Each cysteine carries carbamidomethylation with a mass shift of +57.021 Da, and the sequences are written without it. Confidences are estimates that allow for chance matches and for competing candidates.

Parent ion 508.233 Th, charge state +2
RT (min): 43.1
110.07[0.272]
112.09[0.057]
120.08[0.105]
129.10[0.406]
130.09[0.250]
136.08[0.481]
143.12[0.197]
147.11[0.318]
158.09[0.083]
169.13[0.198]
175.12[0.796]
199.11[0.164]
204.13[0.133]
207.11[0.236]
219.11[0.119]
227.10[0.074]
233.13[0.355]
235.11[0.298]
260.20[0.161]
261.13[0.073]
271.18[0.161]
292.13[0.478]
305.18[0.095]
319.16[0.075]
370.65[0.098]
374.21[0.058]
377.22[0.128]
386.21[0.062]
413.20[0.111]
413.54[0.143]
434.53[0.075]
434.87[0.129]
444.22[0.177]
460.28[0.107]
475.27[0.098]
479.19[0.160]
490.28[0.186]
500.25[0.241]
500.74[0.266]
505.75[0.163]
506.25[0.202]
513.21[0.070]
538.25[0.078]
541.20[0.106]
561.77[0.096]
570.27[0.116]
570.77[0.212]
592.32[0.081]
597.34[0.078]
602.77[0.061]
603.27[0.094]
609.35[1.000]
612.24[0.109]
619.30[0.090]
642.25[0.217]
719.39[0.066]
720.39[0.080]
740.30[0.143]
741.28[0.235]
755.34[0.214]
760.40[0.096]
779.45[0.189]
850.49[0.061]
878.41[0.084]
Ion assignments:
m/z 147.11: y1 +K
m/z 204.13: y2 +G
m/z 319.16: y3 +D
m/z 479.19: y4 +C
m/z 642.25: y5 +Y
m/z 755.34: y6 +I
m/z 261.13: b2 +M[Oxidation]I
m/z 374.21: b3 +I
m/z 129.10: y1-H2O
m/z 130.09: y1-NH3
m/z 233.13: a2
m/z 136.08: imm Y
Candidate sequences:
- M[Oxidation]IIYCDGK (prob. 0.99)
Elemental formula: C43H70N10O14S2 | Calculated monoisotopic mass: 1014.4514 Da | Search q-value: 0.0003 | From protein: Branched-chain-amino-acid aminotransferase (ilvE, A0A857DHK8) | Organism: Dehalobacter restrictus | Precursor neutral mass: 1014.451 Da

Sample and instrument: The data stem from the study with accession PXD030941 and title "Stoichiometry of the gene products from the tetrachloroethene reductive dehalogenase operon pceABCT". Material from Dehalobacter restrictus was analysed. Digestion was done with trypsin. How were the spectra acquired? On Orbitrap Exploris 480, using HCD.